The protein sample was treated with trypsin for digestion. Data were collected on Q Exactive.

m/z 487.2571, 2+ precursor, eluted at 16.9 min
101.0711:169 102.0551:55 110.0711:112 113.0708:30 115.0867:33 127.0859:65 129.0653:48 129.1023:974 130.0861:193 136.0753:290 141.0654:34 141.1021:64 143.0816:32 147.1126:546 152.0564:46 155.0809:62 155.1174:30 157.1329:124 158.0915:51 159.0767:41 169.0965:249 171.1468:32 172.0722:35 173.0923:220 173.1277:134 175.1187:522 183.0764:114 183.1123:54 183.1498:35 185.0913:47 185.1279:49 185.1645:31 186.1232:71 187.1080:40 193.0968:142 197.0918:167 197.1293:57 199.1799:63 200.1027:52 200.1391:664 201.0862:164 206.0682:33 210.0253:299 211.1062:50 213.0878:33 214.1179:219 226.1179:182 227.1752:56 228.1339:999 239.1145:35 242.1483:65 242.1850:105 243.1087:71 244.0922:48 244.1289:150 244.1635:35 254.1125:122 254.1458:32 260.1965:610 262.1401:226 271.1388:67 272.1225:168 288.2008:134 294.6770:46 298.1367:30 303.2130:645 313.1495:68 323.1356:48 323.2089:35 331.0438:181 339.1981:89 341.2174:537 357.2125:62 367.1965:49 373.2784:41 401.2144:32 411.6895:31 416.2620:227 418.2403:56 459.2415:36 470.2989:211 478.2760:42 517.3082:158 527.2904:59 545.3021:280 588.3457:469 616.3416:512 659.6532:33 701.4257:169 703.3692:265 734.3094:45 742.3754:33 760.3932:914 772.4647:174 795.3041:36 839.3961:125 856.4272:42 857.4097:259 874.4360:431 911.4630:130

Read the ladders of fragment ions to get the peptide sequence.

Neutral precursor mass: 972.500 Da, from m/z 487.2571 at charge 2+.

Stepping through the y ions from the C-terminus, beginning from water plus a proton (19.018):
y1 175.1187: +156.1009 = R
y2 288.2008: +113.0821 = L/I
y3 416.2620: +128.0612 = Q
y4 545.3021: +129.0401 = E
y5 616.3416: +71.0395 = A
y6 703.3692: +87.0276 = S
y7 760.3932: +57.0240 = G
y8 874.4360: +114.0428 = N
End of the y ladder to MH+: 99.07 = V

For the b series, read from the N-terminus and start from a proton (1.007):
b2 214.1179: +213.1106 = a mass that would fit G + R, or N + V
b3 271.1388: +57.0209 = G

The peptide matched here is VNGSAEQLR; its mass is calculated as 972.499 Da. The masses do not tell L from I, so that choice is not read from the ladders.

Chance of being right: 0.99
Assigned peaks:
m/z 175.12: y1+
m/z 288.20: y2+
m/z 416.26: y3+
m/z 545.30: y4+
m/z 616.34: y5+
m/z 703.37: y6+
m/z 760.39: y7+
m/z 874.44: y8+
m/z 214.12: b2+
m/z 271.14: b3+
m/z 158.09: y1-NH3+
m/z 527.29: y4-H2O+
m/z 742.38: y7-H2O+
m/z 856.43: y8-H2O+
m/z 857.41: y8-NH3+
m/z 197.09: b2-NH3+
m/z 254.11: b3-NH3+
m/z 186.12: a2+
m/z 101.07: imm. Q
m/z 102.06: imm. E